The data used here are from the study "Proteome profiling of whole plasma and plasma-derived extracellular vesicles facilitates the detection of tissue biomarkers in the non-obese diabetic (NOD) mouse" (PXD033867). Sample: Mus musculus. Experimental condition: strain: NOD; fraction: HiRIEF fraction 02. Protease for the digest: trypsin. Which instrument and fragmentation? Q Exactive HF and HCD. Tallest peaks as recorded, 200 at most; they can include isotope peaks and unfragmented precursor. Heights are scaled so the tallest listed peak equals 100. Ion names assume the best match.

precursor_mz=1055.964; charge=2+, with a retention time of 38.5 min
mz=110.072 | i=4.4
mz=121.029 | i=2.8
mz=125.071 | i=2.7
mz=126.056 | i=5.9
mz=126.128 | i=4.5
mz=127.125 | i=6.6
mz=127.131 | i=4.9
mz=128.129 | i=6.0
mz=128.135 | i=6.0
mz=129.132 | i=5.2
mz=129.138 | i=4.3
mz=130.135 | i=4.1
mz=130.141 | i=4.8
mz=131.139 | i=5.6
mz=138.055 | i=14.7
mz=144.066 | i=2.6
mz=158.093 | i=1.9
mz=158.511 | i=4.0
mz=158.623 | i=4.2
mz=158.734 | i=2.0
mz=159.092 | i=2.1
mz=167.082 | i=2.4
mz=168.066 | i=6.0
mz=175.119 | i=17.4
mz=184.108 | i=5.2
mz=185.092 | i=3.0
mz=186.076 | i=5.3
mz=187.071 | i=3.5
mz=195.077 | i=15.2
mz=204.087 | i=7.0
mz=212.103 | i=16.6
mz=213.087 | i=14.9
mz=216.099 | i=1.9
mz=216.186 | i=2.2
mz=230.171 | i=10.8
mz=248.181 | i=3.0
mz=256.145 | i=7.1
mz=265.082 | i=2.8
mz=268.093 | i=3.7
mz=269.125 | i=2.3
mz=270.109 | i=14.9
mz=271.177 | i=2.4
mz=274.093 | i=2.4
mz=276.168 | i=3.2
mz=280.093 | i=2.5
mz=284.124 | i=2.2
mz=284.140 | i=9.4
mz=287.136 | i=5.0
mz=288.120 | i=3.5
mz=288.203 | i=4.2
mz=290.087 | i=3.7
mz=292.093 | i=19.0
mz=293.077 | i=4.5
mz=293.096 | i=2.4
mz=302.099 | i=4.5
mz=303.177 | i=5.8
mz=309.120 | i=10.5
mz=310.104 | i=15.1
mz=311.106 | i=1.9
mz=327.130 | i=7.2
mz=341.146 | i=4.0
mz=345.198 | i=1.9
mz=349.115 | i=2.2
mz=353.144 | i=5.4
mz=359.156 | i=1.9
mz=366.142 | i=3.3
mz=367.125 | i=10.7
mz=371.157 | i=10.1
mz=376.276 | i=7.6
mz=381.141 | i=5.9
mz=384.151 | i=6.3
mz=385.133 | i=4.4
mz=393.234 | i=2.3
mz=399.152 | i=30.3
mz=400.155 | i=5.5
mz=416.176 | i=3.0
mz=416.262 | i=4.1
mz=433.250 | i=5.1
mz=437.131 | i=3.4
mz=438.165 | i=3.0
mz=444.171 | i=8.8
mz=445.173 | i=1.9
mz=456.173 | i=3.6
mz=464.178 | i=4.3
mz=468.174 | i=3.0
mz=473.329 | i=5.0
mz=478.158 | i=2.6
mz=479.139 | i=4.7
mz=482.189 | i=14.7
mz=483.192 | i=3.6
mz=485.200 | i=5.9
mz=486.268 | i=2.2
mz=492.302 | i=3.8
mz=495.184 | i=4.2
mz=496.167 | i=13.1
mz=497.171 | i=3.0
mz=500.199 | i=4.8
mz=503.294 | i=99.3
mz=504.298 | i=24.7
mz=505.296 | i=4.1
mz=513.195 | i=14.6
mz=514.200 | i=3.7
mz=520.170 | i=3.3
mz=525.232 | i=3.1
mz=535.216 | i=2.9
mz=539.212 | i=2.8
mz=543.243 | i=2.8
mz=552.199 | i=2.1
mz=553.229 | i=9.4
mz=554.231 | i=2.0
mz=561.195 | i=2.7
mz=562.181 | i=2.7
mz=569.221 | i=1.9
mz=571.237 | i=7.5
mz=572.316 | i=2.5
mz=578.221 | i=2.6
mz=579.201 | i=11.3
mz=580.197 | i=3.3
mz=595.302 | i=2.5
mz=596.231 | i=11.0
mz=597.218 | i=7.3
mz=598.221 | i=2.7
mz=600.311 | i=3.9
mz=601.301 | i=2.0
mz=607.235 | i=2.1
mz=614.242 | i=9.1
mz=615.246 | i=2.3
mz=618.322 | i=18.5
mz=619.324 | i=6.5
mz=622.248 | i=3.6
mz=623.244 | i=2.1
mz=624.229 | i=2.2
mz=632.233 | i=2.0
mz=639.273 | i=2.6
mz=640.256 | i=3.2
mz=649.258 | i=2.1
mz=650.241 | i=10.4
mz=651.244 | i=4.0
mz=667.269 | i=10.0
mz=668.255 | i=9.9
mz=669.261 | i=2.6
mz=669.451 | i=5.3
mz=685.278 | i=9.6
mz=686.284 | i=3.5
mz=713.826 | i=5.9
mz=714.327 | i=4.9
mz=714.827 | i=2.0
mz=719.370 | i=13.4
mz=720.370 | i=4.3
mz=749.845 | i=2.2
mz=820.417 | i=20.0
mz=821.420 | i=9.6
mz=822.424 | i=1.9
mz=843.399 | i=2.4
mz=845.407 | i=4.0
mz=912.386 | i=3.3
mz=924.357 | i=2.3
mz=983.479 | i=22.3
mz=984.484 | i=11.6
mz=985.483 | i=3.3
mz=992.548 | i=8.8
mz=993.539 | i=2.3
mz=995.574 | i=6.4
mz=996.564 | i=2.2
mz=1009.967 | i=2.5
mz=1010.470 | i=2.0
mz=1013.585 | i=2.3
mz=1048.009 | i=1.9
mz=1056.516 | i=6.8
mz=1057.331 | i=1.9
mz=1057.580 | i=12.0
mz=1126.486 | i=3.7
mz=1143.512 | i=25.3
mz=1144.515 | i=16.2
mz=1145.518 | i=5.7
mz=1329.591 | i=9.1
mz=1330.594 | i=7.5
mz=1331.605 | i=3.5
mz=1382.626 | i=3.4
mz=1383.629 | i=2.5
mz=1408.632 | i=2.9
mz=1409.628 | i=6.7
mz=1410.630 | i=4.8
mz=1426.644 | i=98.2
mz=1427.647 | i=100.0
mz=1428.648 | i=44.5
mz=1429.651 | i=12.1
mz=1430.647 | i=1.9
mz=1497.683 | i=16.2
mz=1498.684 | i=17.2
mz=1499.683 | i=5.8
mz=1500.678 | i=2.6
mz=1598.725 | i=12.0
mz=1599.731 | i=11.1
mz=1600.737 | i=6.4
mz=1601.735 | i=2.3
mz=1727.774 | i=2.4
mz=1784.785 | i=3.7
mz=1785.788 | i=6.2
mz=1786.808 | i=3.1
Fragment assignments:
175.119 y1 +R
288.203 y2 +L
416.262 y3 +Q
503.294 y4 +S
618.322 y5 +D
719.370 y6 +T
820.417 y7 +T
983.479 y8 +Y
1143.512 y9 +C[Carbamidomethyl]
1329.591 y10 +W
1426.644 y11 +P
713.826 y11++
1497.683 y12 +A
1598.725 y13 +T
1727.774 y14 +E
1784.785 y15 +G
212.103 b2 +NP
327.130 b3 +D
384.151 b4 +G
513.195 b5 +E
614.242 b6 +T
685.278 b7 +A
158.093 y1-NH3
271.177 y2-NH3
486.268 y4-NH3
600.311 y5-H2O
601.301 y5-NH3
1126.486 y9-NH3
1408.632 y11-H2O
1409.628 y11-NH3
195.077 b2-NH3
309.120 b3-H2O
310.104 b3-NH3
366.142 b4-H2O
367.125 b4-NH3
495.184 b5-H2O
496.167 b5-NH3
596.231 b6-H2O
597.218 b6-NH3
667.269 b7-H2O
668.255 b7-NH3
184.108 a2
485.200 a5
185.092 internal-PD-CO
187.071 internal-GE
213.087 internal-PD
216.099 internal-SQ
256.145 internal-PW-CO
270.109 internal-PDG
284.140 internal-PW
288.120 internal-GET
302.099 internal-DGE
359.156 internal-GETA
399.152 internal-PDGE
444.171 internal-PWC[Carbamidomethyl]
500.199 internal-PDGET
571.237 internal-PDGETA
607.235 internal-PWC[Carbamidomethyl]Y
159.092 W immonium
126.128 reporter
127.125 reporter
127.131 reporter
128.129 reporter
128.135 reporter
129.132 reporter
129.138 reporter
130.135 reporter
130.141 reporter
131.139 reporter
311.106 b3-NH3 isotope
400.155 internal-PDGE isotope
445.173 internal-PWC[Carbamidomethyl] isotope
497.171 b5-NH3 isotope
504.298 y4 isotope
505.296 y4 2nd isotope
514.200 b5 isotope
598.221 b6-NH3 isotope
615.246 b6 isotope
619.324 y5 isotope
669.261 b7-NH3 isotope
686.284 b7 isotope
714.327 y11++ isotope
714.827 y11++ 2nd isotope
720.370 y6 isotope
821.420 y7 isotope
822.424 y7 2nd isotope
984.484 y8 isotope
985.483 y8 2nd isotope
1144.515 y9 isotope
1145.518 y9 2nd isotope
1330.594 y10 isotope
1331.605 y10 2nd isotope
1410.630 y11-NH3 isotope
1427.647 y11 isotope
1428.648 y11 2nd isotope
1429.651 y11 3rd isotope
1498.684 y12 isotope
1499.683 y12 2nd isotope
1500.678 y12 3rd isotope
1599.731 y13 isotope
1600.737 y13 2nd isotope
1601.735 y13 3rd isotope
1785.788 y15 isotope
Candidates, best first:
- NPDGETAPWC[Carbamidomethyl]YTTDSQLR: 99%
Modifications: carbamidomethylation on C10; Calculated monoisotopic mass: 2109.9062 Da; Share of listed intensity explained: 73%; Bonds covered: 16 of 17; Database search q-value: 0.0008; Protein match: Plasminogen (Plg, P20918); Organism: Mus musculus; Residues the ladder does not order: N1-P2